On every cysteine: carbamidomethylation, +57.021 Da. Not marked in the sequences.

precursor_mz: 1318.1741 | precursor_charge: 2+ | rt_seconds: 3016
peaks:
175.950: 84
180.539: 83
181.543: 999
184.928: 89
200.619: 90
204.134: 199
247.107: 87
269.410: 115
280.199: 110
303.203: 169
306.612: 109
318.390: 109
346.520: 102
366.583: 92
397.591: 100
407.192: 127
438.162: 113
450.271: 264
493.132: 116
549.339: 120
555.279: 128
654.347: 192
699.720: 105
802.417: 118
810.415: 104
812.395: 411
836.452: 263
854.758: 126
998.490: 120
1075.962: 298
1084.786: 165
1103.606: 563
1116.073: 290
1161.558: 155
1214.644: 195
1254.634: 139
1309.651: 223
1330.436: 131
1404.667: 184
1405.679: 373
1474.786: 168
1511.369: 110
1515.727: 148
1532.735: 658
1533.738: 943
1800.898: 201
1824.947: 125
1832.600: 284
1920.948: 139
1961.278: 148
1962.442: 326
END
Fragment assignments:
| m/z | ion |
|---|---|
| 204.13 | y2 |
| 303.20 | y3 |
| 450.27 | y4 |
| 549.34 | y5 |
| 836.45 | y8 |
| 1103.61 | y11 |
| 1474.79 | y15 |
| 812.40 | b8 |
| 998.49 | b10 |
| 1161.56 | b11 |
| 1404.67 | b14 |
| 1532.74 | b15 |
| 1214.64 | y12-NH3 |
| 810.42 | y16-H2O++ |
| 1920.95 | y19-H2O |
| 1515.73 | b15-NH3 |
| 1309.65 | p-NH3++ |
| 407.19 | internal PPPD |
| 555.28 | internal PGIGTE |
| 1533.74 | b15 M+1 |
Peptide call: KYGGPPPDSVYSGVQPGIGTEVFVGK
Match confidence: 90%
Modified residues: none
Molecular formula: C121H183N29O37
Calculated monoisotopic mass: 2634.3330 Da
Precursor mass error: +0.3 ppm
Matched intensity: 49%
Protein: Heterogeneous nuclear ribonucleoprotein R (HNRNPR, O43390)
Position in protein: 146-171
Neutral mass: 2634.334 Da
Residues the ladder does not order: K1-D8, S9-V10, S12-V14, P16-I18, G19-E21, G25-K26

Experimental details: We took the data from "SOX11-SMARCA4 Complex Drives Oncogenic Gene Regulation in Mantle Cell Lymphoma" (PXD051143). Taxon: Homo sapiens. Sample details: strain: JVM2; material: nuclear protein extract; genotype: BioID2-SOX11 fusion; treatment: doxycycline 0.1 ug/mL and biotin 50 uM; time: 24 h; extract: streptavidin pull-down of biotinylated proteins. Proteins were digested with trypsin. Measured on Orbitrap Fusion Lumos (HCD).